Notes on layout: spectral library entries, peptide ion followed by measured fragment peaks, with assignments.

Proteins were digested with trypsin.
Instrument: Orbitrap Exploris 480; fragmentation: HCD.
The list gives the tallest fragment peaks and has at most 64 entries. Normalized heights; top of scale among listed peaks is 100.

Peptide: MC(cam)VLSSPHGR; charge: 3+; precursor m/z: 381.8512
130.087 3
131.082 6
133.044 14 Imm-C(cam)
141.067 4
141.104 4
144.090 4
145.098 10
147.114 9
149.075 42
161.094 4
169.098 5
173.093 5
175.091 7
175.120 9 y1
185.105 11 y3²⁺
185.166 31 internal-VL-CO
186.057 3
187.145 4
197.130 28
201.070 5
201.125 4 internal-LS
213.162 11 internal-VL
215.087 6
215.140 15
225.125 9
232.113 69 internal-C(cam)V-CO
232.142 10 y2
233.631 23 y4²⁺
242.115 6
242.151 3
260.108 28 internal-C(cam)V
260.124 4
260.199 6
264.086 6 a2
275.053 8
277.148 9 y5²⁺
287.166 3
292.080 15 b2
300.139 5
302.651 5
310.308 3
320.665 9 y6²⁺
352.177 4 y3-NH3
361.246 6
369.203 11 y3
373.191 4 internal-C(cam)VL
377.208 10 y7²⁺
380.008 3
391.149 4 b3
426.273 3
449.231 5 y4-NH3
466.255 41 y4
490.302 6
506.759 4 y9²⁺
519.318 29
553.287 26 y5
555.371 4
591.351 21
622.307 7 y6-H2O
623.289 4 y6-NH3
640.320 100 y6
753.404 62 y7
Confidence: 0.99

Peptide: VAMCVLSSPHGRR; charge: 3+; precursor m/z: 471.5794
127.087 6
129.103 6
143.119 43 a2
147.114 2
171.114 27 b2
171.123 2
175.091 11 internal-AM-CO
175.120 16 y1
185.166 3 internal-VL-CO
203.086 8 internal-AM
207.064 5 internal-MC-CO
213.161 2 internal-VL
215.141 2
235.058 13 internal-MC
245.995 3
254.644 2 y4-NH3²⁺
257.134 3
300.139 2
302.156 2 b3
303.169 4 y5-NH3²⁺
306.096 7 internal-AMC
311.683 7 y5²⁺
316.171 2 internal-CVL
334.127 8 internal-MCV
355.199 4 y6²⁺
390.205 2 y7-NH3²⁺
398.714 13 y7²⁺
405.166 3 b4
446.745 4 y8-NH3²⁺
455.257 24 y8²⁺
496.280 2 y9-NH3²⁺
504.792 27 y9²⁺
547.293 2 y10-H2O²⁺
547.785 9 y10-NH3²⁺
556.297 72 y10²⁺
557.852 3
593.306 2
604.823 2
605.331 9 y5-NH3
612.813 6 y11-H2O²⁺
613.307 8 y11-NH3²⁺
614.394 2
621.818 100 y11²⁺
640.326 3
642.334 2
648.333 2 y12-H2O²⁺
648.829 5 y12-NH3²⁺
657.336 80 y12²⁺
657.907 2
670.458 2
692.361 6 y6-NH3
709.393 2 y6
735.395 2
753.410 2
778.407 2 y7-H2O
779.395 15 y7-NH3
796.426 5 y7
892.484 8 y8-NH3
909.505 4 y8
937.478 3
991.553 2 y9-NH3
1068.522 3
1086.533 4
1094.558 2 y10-NH3
Confidence: 0.99